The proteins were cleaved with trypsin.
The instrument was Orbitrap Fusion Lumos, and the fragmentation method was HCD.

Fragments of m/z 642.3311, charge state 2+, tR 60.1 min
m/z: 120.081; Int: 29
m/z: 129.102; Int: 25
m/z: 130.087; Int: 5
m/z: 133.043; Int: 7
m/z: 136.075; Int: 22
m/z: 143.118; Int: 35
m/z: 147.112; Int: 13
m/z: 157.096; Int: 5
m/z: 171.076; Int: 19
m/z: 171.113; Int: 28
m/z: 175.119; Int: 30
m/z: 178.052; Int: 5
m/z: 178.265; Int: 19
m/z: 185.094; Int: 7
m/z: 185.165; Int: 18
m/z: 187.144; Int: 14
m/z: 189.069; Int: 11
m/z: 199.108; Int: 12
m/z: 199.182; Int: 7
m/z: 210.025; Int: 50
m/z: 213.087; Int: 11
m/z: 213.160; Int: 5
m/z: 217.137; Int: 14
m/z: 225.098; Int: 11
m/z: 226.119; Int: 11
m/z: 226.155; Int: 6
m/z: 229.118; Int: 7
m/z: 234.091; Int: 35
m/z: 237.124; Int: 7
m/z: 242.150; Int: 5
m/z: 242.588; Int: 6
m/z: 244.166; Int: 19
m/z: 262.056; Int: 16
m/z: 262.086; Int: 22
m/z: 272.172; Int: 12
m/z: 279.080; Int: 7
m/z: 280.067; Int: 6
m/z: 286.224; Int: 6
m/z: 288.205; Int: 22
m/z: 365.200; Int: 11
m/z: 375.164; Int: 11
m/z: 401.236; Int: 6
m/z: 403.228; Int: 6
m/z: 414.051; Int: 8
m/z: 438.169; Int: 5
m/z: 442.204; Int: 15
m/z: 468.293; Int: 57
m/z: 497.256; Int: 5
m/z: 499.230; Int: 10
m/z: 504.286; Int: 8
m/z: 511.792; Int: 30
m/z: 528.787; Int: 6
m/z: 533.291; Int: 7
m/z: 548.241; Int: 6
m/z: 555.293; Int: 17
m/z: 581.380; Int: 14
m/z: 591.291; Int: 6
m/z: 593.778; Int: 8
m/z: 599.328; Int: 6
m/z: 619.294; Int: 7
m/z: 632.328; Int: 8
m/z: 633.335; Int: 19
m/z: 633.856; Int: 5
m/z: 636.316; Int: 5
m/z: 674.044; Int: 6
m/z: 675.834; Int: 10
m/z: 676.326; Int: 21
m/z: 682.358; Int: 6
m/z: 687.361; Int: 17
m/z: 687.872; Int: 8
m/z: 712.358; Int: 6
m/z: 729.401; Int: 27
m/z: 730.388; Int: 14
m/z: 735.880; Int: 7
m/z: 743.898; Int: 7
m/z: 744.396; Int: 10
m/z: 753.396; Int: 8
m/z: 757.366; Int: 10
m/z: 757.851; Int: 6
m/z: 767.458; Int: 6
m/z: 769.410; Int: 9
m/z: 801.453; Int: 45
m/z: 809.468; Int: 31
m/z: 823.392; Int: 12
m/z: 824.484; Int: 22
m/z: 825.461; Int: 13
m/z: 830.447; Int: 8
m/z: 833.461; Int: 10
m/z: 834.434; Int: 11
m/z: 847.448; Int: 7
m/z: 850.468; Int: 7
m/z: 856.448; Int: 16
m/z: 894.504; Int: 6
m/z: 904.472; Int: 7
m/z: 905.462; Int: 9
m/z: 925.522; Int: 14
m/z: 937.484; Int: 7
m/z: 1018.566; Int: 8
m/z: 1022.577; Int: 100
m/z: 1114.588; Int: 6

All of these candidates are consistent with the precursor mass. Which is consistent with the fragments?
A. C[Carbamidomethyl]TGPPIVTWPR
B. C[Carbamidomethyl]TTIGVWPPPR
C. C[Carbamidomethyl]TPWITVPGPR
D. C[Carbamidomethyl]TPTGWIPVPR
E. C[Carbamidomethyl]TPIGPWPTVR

The answer is C[Carbamidomethyl]TPTGWIPVPR, option D. Compare the matched b and y ions: 5 for A, 5 for B, 6 for C, 10 for D and 5 for E.

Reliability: 0.99
Fragment matches: 133.043 is a1, 175.119 is y1, 234.091 is a2, 262.086 is b2, 272.172 is y2, 468.293 is y4, 511.792 is y9²⁺, 555.293 is internal PTGWI, 581.380 is y5, 767.458 is y6, 824.484 is y7, 925.522 is y8, 1022.577 is y9